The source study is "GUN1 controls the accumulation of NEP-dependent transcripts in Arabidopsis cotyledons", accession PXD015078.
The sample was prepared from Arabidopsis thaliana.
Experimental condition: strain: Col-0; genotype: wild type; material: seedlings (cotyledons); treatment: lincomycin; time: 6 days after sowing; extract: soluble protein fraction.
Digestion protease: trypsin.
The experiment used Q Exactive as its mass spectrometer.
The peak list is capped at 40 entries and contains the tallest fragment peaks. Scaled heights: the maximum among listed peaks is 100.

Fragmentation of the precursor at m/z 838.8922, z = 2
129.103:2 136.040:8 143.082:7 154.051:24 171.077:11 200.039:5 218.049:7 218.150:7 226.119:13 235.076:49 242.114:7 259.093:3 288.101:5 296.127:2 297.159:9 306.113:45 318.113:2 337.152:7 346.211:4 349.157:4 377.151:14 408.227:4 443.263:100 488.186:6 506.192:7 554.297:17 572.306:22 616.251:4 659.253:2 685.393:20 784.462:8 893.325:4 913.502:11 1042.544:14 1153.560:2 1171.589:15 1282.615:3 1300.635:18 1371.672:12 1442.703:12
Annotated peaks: {"y2 +AK": 218.150, "y3 +Q": 346.211, "y4 +P": 443.263, "y5 +E": 572.306, "y6 +I": 685.393, "y7 +V": 784.462, "y8 +E": 913.502, "y9 +E": 1042.544, "y10 +E": 1171.589, "y11 +E": 1300.635, "y12 +A": 1371.672, "y13 +A": 1442.703, "b2 +SM[Oxidation]": 235.076, "b3 +A": 306.113, "b4 +A": 377.151, "b5 +E": 506.192, "b8 +EEE": 893.325, "y1-H2O": 129.103, "y5-H2O": 554.297, "y11-H2O": 1282.615, "b2-CH4SO": 171.077, "b3-CH4SO": 242.114, "b3-H2O": 288.101, "b5-H2O": 488.186, "a4": 349.157, "int(AA)": 143.082, "int(PQ)": 226.119, "int(EE)": 259.093, "int(PQA)": 297.159}
Possible sequences:
1) SM[Oxidation]AAEEEEVIEPQAK (prob. 0.99)
Monoisotopic mass: 1675.7611 Da
Mass error: +5.2 ppm
Share of listed intensity explained: 87%
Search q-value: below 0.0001